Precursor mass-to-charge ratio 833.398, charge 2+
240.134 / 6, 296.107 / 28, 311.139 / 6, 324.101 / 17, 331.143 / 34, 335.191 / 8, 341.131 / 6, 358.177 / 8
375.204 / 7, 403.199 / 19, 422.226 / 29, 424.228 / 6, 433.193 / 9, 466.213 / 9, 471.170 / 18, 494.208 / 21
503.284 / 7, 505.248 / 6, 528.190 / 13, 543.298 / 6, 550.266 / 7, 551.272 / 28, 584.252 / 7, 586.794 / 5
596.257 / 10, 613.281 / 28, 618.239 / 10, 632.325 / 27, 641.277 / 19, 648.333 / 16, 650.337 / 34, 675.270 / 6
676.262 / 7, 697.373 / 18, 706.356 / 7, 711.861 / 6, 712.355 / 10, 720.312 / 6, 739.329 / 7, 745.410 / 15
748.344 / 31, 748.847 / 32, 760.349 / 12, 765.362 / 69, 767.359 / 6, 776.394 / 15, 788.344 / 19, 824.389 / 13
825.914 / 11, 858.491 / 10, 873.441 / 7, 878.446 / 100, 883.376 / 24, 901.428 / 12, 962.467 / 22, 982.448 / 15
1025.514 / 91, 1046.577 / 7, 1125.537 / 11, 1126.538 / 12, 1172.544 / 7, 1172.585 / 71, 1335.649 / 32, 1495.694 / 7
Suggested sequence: GIC(cam)YFFIDVESSTK, 0.99
Monoisotopic mass: 1664.7756 Da; Explained intensity: 70%; Backbone bonds with an ion: 10 of 13; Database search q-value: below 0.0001; Precursor neutral mass: 1664.781 Da; Order not shown by the fragments: G1-I2, S12-K14
Annotated peaks: 335.191 [y3]; 422.226 [y4]; 551.272 [y5]; 650.337 [y6]; 765.362 [y7]; 878.446 [y8]; 1025.514 [y9]; 1172.585 [y10]; 586.794 [y10++]; 1335.649 [y11]; 1495.694 [y12]; 748.344 [y12++]; 331.143 [b3]; 494.208 [b4]; 641.277 [b5]; 788.344 [b6]; 901.428 [b7]; 632.325 [y6-H2O]; 466.213 [a4]; 613.281 [a5]; 760.349 [a6]; 824.389 [p-H2O++]; 296.107 [int C(cam)Y-CO]; 311.139 [int YF]; 324.101 [int C(cam)Y]; 471.170 [int C(cam)YF]; 584.252 [int IC(cam)YF]; 618.239 [int C(cam)YFF]; 748.847 [y12++ iso1]

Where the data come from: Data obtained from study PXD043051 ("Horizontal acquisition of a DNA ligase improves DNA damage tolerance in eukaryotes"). Sample from Adineta vaga. The sample: material: whole animal soluble protein extract. Proteolysis was carried out with trypsin. Spectrometer: timsTOF Pro.